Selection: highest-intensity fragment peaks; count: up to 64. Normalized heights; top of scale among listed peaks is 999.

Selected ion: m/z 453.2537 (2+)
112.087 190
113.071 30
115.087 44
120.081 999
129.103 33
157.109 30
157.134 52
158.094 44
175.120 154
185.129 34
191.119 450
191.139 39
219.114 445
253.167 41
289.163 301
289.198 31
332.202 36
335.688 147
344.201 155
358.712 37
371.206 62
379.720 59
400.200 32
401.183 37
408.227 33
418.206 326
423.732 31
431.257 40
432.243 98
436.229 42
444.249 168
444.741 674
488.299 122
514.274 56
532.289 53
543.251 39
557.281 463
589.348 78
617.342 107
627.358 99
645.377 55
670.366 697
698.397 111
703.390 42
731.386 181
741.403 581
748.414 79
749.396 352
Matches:
1. FAIREGGR (0.99)
Modifications: none | Molecular formula: C39H64N14O11 | Monoisotopic mass: 904.4879 Da | Matched intensity: 83% | Bonds covered: 6 of 7 | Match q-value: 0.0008 | Protein's organism: Acididesulfobacillus acetoxydans | Neutral mass: 904.493 Da | Residues the ladder does not order: none
Fragment annotation:
imm(R-NH3) 112.09
imm(F) 120.08
y1-H2O 157.11
internal AI-CO 157.13
y1-NH3 158.09
y1 175.12
internal AI 185.13
a2 191.12
b2 219.11
y3 289.16
b3 332.20
y6-NH3^2+ 335.69
y6^2+ 344.20
y7-NH3^2+ 371.21
y7^2+ 379.72
y4-H2O 400.20
y4-NH3 401.18
y4 418.21
precursor-H2O^2+ 444.25
precursor-NH3^2+ 444.74
b4 488.30
y5-NH3 557.28
a5 589.35
b5 617.34
y6-NH3 670.37
a7 703.39
b7 731.39
y7-NH3 741.40

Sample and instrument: This sample is of Acididesulfobacillus acetoxydans origin. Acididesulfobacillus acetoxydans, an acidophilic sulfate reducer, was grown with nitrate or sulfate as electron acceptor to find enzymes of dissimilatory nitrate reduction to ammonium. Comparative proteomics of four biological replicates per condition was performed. Recorded for this sample: strain: DSM 29876; material: cells; medium: anoxic basal medium with glycerol and yeast extract; time: mid-exponential phase; treatment: sulfate as electron acceptor (20 mM sulfate). Enzyme: trypsin. MS/MS on Orbitrap Exploris 480, fragmentation by HCD.